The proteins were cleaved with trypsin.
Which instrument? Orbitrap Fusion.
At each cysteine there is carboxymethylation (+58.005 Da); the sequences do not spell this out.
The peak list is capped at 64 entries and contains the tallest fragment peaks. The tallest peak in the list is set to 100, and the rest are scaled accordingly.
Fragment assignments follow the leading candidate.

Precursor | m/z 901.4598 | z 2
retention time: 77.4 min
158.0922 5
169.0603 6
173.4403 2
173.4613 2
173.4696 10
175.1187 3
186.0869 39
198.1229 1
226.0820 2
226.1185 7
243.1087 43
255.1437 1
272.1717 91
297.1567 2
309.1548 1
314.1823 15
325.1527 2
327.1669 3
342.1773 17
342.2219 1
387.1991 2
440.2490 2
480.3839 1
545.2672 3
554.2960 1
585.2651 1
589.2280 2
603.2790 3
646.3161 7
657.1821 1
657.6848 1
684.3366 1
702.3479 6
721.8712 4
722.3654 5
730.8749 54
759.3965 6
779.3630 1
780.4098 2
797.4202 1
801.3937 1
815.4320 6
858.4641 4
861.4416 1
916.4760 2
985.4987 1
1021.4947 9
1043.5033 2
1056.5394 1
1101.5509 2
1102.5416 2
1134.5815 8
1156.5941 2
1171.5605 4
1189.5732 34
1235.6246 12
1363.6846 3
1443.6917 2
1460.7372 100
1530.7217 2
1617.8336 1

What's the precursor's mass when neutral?
From (m/z − 1.00728) × 2 we get 1800.905 Da.

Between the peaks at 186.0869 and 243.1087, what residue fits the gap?
The spacing comes out at 57.0218. That corresponds to glycine (G), residue mass 57.0215.

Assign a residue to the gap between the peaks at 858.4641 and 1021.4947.
The interval measures 163.0306 and matches methionine (M) with dioxidation, residue mass 163.0303.

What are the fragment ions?
175.1187,y1
272.1717,y2
387.1991,y3
545.2672,y5
646.3161,y6
759.3965,y7
858.4641,y8
1021.4947,y9
1134.5815,y10
1235.6246,y11
1363.6846,y12
1460.7372,y13
730.8749,y13++
780.4098,y14++
186.0869,b2
243.1087,b3
342.1773,b4
1043.5033,b10
1156.5941,b11
255.1437,y2-NH3
721.8712,y13-H2O++
722.3654,y13-NH3++
169.0603,b2-NH3
226.0820,b3-NH3
325.1527,b4-NH3
158.0922,a2
314.1823,a4
198.1229,PQ-CO internal
226.1185,PQ internal
309.1548,PQT-H2O internal
327.1669,PQT internal
440.2490,PQTL internal
603.2790,PQTLM(diox) internal
702.3479,PQTLM(diox)V internal

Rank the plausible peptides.
NAGVPQTLM(diox)VITSADPR, 90%

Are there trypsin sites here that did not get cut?
No missed cleavages.

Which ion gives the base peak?
The ion observed at m/z 1460.7372 is y13. It represents the last 13 residues (PQTLMVITSADPR), charge 1+.